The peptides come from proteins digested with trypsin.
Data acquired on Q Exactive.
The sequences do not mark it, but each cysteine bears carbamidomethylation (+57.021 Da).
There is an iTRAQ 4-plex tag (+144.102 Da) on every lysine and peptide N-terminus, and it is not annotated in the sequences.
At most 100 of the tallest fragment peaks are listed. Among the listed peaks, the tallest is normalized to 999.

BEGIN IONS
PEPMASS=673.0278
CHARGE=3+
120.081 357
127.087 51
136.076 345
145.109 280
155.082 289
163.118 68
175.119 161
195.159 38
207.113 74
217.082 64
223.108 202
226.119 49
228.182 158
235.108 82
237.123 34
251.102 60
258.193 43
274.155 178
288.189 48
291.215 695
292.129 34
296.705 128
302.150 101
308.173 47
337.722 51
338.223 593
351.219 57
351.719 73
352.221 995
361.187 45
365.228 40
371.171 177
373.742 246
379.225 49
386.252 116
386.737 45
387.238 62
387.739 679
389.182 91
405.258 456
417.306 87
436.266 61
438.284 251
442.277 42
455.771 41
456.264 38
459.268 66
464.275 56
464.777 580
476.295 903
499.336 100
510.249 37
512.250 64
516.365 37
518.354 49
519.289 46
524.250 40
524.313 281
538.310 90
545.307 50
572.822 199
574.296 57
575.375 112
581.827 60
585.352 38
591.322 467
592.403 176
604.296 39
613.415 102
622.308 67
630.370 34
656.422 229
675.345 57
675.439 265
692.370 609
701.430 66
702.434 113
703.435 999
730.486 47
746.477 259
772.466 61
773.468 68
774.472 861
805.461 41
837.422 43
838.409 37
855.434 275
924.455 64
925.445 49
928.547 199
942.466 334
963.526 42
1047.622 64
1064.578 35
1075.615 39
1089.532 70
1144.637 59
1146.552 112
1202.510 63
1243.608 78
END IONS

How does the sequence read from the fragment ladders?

Precursor m/z = 673.0278, charge = 3+, neutral mass = 2016.062 Da.

Series: y; read from: C-terminus; start: water plus a proton (19.018):
y1 291.215: +272.197 = K(+144.10)
y2 405.258: +114.043 = N
y3 476.295: +71.037 = A
y4 591.322: +115.027 = D
y5 692.370: +101.048 = T
y6 855.434: +163.064 = Y
y7 942.466: +87.032 = S
y8 1089.532: +147.066 = F
y9 1146.552: +57.020 = G
y10 1243.608: +97.056 = P
Beyond the last y ion, up to the whole peptide (MH+): 773.46 = a gap of unknown composition

b fragments, read from the N-terminus, starting with one proton (1.007):
b1 417.306: +416.299 = K(+144.10) with the terminal +144.10
b2 518.354: +101.048 = T
b3 575.375: +57.021 = G
b4 703.435: +128.060 = Q
b5 774.472: +71.037 = A
b7 928.547: +154.075 = possibly G + P
b8 1075.615: +147.068 = F

The match is KTGQAPGFSYTDANK (calculated mass 2016.064 Da).

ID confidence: 99%
Peaks accounted for: 291.215 is y1, 405.258 is y2, 476.295 is y3, 591.322 is y4, 692.370 is y5, 855.434 is y6, 942.466 is y7, 1089.532 is y8, 1146.552 is y9, 1243.608 is y10, 622.308 is y10^2, 417.306 is b1, 518.354 is b2, 575.375 is b3, 288.189 is b3^2, 703.435 is b4, 352.221 is b4^2, 774.472 is b5, 387.739 is b5^2, 436.266 is b6^2, 928.547 is b7, 464.777 is b7^2, 1075.615 is b8, 538.310 is b8^2, 581.827 is b9^2, 459.268 is y3-NH3, 574.296 is y4-NH3, 675.345 is y5-NH3, 837.422 is y6-H2O, 838.409 is y6-NH3, 924.455 is y7-H2O, 925.445 is y7-NH3, 379.225 is b5-NH3^2, 455.771 is b7-H2O^2, 456.264 is b7-NH3^2, 1144.637 is b9-H2O, 572.822 is b9-H2O^2, 675.439 is a4, 746.477 is a5, 1047.622 is a8, 127.087 is int(PG-CO), 155.082 is int(PG), 207.113 is int(FS-CO), 217.082 is int(TD), 223.108 is int(SY-CO), 226.119 is int(APG), 235.108 is int(FS), 251.102 is int(SY), 292.129 is int(GFS), 302.150 is int(PGF), 389.182 is int(PGFS), 120.081 is immonium F, 136.076 is immonium Y, 145.109 is tag ion